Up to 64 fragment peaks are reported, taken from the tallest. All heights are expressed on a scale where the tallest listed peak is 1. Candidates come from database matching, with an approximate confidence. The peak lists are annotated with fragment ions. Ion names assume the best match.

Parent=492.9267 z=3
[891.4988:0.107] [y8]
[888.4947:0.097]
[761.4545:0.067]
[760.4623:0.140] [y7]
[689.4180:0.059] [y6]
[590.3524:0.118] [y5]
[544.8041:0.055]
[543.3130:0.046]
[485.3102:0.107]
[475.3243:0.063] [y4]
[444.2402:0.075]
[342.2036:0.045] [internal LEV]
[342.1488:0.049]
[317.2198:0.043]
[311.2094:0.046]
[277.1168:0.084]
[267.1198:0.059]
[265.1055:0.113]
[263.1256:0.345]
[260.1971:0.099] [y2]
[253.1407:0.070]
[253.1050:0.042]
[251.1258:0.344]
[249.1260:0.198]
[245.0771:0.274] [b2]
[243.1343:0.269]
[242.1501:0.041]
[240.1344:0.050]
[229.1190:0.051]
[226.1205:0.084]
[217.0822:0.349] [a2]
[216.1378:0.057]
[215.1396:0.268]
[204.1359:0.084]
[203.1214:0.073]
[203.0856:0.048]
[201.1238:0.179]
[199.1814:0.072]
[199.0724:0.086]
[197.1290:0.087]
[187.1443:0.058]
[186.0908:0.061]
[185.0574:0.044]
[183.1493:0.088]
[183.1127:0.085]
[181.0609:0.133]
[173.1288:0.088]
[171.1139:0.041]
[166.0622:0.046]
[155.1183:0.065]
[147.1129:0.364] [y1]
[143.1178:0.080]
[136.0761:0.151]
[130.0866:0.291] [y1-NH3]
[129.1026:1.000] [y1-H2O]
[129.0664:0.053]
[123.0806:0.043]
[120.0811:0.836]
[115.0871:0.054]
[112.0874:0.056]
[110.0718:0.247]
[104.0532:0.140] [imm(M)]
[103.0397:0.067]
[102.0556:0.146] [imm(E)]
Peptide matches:
1. DELEVMAVDSKIK (99%)
Theoretical neutral mass: 1475.7541 Da; Precursor error: +2.8 ppm; Intensity explained: 36%; Backbone bonds with an ion: 8 of 12; From protein: ATP-citrate lyase, beta subunit (aclB, A0A0K2G827); Location: 236-248; Organism: Nitrospira moscoviensis; Measured neutral mass: 1475.758 Da; Order not fixed by the main ion series: D1-E2, L3-V5, S10-K11

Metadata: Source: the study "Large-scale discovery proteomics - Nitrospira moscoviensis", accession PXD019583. Organism of origin: Nitrospira moscoviensis. Experimental condition: strain: M-1; genome: NZ_CP011801.1; material: cells; medium: NOB mineral salts medium with nitrite; setting: membrane bioreactor, steady state; extract: membrane protein fraction (DDM solubilised). The sample was digested using trypsin. Source instrument: Q Exactive.